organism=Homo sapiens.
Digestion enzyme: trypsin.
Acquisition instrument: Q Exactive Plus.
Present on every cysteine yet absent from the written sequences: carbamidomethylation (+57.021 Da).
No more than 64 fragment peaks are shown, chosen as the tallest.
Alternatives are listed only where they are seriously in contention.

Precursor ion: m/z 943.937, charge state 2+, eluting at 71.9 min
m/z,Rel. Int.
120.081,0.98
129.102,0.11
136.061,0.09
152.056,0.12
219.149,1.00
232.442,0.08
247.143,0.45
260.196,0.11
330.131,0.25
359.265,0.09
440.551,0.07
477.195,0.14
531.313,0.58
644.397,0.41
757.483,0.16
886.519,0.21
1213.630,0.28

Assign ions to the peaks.
y2 +LK 260.196
y3 +V 359.265
y5 +GD 531.313
y6 +L 644.397
y7 +L 757.483
y8 +E 886.519
b2 +FV 247.143
b4 +DD 477.195
y1-H2O 129.102
y11-H3PO4 1213.630
a2 219.149
internal VDD 330.131
immonium F 120.081

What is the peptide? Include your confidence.
FVDDVS(ph)EEELLGDVLK (0.99)

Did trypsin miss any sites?
None were missed.

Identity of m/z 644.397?
The ion y6 gives the peak at m/z 644.397; it corresponds to the last 6 residues (LGDVLK), charge 1+.